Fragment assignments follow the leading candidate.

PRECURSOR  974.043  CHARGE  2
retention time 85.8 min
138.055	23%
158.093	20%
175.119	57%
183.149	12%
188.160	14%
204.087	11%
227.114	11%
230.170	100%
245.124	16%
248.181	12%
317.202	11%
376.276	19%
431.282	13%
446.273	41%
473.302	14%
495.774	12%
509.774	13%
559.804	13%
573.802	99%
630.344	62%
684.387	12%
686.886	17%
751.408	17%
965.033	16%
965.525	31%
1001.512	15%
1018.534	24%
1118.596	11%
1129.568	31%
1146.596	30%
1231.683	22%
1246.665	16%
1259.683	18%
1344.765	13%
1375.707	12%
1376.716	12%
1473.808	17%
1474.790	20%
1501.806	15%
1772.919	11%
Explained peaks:
- y1-NH3, 158.093
- y1, 175.119
- intact tag, 230.170
- y2-NH3, 245.124
- b1, 317.202
- y4, 446.273
- b2, 473.302
- b7²⁺, 509.774
- b8²⁺, 573.802
- b9²⁺, 630.344
- b4-NH3, 684.387
- b10²⁺, 686.886
- b11²⁺, 751.408
- precursor-H2O²⁺, 965.033
- precursor-NH3²⁺, 965.525
- b7-NH3, 1001.512
- b7, 1018.534
- a8, 1118.596
- b8-NH3, 1129.568
- b8, 1146.596
- a9, 1231.683
- y11, 1246.665
- b9, 1259.683
- y12, 1375.707
- y12 M+1, 1376.716
- a11, 1473.808
- b11, 1501.806
First choice: (+229.16)-SRVESTEQLIEIASR
Confidence: 0.99
Mods: a TMT 6/10/11-plex tag on the N-terminus; Formula: C79[13C]4H144N23[15N]O29; Monoisotopic mass: 1946.0636 Da; Explained intensity: 80%; Backbone bonds with an ion: 10 of 14; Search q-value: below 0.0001; Protein: Laminin subunit gamma-1 (Lamc1, P02468); Location: 1134-1148; Protein's organism: Mus musculus; Precursor neutral mass: 1946.071 Da; Order not fixed by the main ion series: S5-E7, I12-S14

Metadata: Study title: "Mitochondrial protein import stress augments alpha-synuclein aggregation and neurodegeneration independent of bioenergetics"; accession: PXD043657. Taxonomy: Mus musculus. Recorded for this sample: material: spinal cord, Triton X-100 insoluble fraction; extract: 0.5% Triton X-100 insoluble fraction. The digest was prepared with trypsin. Measured on Orbitrap Fusion Lumos.